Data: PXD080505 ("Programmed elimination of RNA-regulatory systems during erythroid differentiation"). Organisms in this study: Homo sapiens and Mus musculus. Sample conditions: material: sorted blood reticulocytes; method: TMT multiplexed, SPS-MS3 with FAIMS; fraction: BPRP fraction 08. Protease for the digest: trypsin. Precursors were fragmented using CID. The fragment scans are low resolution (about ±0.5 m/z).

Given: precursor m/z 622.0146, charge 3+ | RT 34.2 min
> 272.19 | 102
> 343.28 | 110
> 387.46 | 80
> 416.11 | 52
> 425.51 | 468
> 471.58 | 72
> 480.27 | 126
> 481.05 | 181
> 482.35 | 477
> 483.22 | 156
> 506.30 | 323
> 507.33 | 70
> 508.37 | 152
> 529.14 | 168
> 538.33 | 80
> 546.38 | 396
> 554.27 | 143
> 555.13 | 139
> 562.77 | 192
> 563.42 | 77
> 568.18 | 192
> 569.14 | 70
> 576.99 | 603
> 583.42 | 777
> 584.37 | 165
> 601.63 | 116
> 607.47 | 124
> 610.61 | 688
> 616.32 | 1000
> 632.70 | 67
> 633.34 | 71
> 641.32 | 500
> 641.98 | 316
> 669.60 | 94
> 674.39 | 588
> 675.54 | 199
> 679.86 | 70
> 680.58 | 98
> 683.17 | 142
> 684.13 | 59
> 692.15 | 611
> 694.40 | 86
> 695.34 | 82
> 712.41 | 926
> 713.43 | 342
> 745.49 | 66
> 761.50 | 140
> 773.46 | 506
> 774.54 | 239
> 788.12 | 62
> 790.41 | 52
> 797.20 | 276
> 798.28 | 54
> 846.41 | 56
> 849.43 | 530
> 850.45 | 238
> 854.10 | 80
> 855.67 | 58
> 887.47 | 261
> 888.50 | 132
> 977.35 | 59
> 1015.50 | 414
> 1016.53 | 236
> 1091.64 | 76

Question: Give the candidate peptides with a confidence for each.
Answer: (+229.16)-LYPAVNQHETPLPR
Confidence: very high, 99%

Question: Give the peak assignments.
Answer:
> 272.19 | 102 [y2]
> 343.28 | 110 [b1]
> 387.46 | 80 [b5^2]
> 416.11 | 52 [?]
> 425.51 | 468 [y7^2]
> 471.58 | 72 [?]
> 480.27 | 126 [y8-H2O^2]
> 481.05 | 181 [?]
> 482.35 | 477 [y4]
> 483.22 | 156 [y4 iso1]
> 506.30 | 323 [b2]
> 507.33 | 70 [b2 iso1]
> 508.37 | 152 [b7^2]
> 529.14 | 168 [?]
> 538.33 | 80 [?]
> 546.38 | 396 [y9^2]
> 554.27 | 143 [?]
> 555.13 | 139 [?]
> 562.77 | 192 [?]
> 563.42 | 77 [?]
> 568.18 | 192 [?]
> 569.14 | 70 [?]
> 576.99 | 603 [b8^2]
> 583.42 | 777 [y5]
> 584.37 | 165 [y5 iso1]
> 601.63 | 116 [?]
> 607.47 | 124 [?]
> 610.61 | 688 [?]
> 616.32 | 1000 [parent-H2O^3]
> 632.70 | 67 [?]
> 633.34 | 71 [?]
> 641.32 | 500 [b9^2]
> 641.98 | 316 [?]
> 669.60 | 94 [?]
> 674.39 | 588 [b4]
> 675.54 | 199 [b4 iso1]
> 679.86 | 70 [y12^2]
> 680.58 | 98 [?]
> 683.17 | 142 [?]
> 684.13 | 59 [?]
> 692.15 | 611 [b10^2]
> 694.40 | 86 [y6-H2O]
> 695.34 | 82 [?]
> 712.41 | 926 [y6]
> 713.43 | 342 [y6 iso1]
> 745.49 | 66 [a5]
> 761.50 | 140 [y13^2]
> 773.46 | 506 [b5]
> 774.54 | 239 [b5 iso1]
> 788.12 | 62 [?]
> 790.41 | 52 [?]
> 797.20 | 276 [b12^2]
> 798.28 | 54 [?]
> 846.41 | 56 [?]
> 849.43 | 530 [y7]
> 850.45 | 238 [y7 iso1]
> 854.10 | 80 [?]
> 855.67 | 58 [?]
> 887.47 | 261 [b6]
> 888.50 | 132 [b6 iso1]
> 977.35 | 59 [?]
> 1015.50 | 414 [b7]
> 1016.53 | 236 [b7 iso1]
> 1091.64 | 76 [y9]

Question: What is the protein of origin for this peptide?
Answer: Ran-binding protein 10 (Ranbp10, Q6VN19, Mus musculus), residues 42 to 55.

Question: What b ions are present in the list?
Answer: b1, b2, b4, b5, b6, b7, b8, b9, b10 and b12.

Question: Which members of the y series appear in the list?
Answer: y2, y4, y5, y6, y7, y9, y12 and y13.